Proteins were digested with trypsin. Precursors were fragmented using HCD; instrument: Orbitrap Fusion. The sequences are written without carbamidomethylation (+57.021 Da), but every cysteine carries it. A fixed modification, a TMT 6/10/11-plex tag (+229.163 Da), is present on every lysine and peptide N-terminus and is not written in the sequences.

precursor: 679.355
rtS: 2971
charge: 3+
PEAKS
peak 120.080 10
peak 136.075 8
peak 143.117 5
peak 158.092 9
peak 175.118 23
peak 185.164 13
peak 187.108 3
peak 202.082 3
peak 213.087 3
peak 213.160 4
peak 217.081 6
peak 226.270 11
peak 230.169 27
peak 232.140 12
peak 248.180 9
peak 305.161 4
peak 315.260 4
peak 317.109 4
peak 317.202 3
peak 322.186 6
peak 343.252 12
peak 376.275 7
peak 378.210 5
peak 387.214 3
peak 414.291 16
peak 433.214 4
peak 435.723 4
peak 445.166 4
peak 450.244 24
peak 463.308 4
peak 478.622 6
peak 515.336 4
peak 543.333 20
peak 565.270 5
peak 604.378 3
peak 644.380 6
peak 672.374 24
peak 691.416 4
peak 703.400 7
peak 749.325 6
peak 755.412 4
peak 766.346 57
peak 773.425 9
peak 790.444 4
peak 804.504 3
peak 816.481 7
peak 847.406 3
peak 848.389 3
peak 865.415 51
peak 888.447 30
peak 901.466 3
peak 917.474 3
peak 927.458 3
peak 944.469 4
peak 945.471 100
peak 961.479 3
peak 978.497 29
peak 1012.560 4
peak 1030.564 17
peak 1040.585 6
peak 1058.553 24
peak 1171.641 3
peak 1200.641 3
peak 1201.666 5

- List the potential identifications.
  LAEETDGIIVSNDQFR
Match confidence: 99%
Other contenders: nothing close

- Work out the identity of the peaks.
  945.471 (b7); 766.346 (y6); 865.415 (y7); 888.447 (b6); 978.497 (y8); 230.169 (cleaved tag); 450.244 (y3); 1058.553 (b8); 672.374 (b4); 175.118 (y1); 543.333 (b3); 1030.564 (a8); 414.291 (b2); 185.164 (internal IV-CO); 343.252 (b1); 120.080 (imm F); 158.092 (y1-NH3); 773.425 (b5); 217.081 (internal TD); 322.186 (y2); 749.325 (y6-NH3); 644.380 (a4); 565.270 (y4); 305.161 (y2-NH3); 755.412 (b5-H2O); 433.214 (y7++); 315.260 (a1); 515.336 (a3); 317.109 (internal SND); 445.166 (internal SNDQ); 213.160 (internal IV); 202.082 (internal SN); 961.479 (y8-NH3); 847.406 (y15++); 927.458 (b7-H2O); 1171.641 (b9); 848.389 (y7-NH3); 917.474 (a7); 187.108 (internal VS)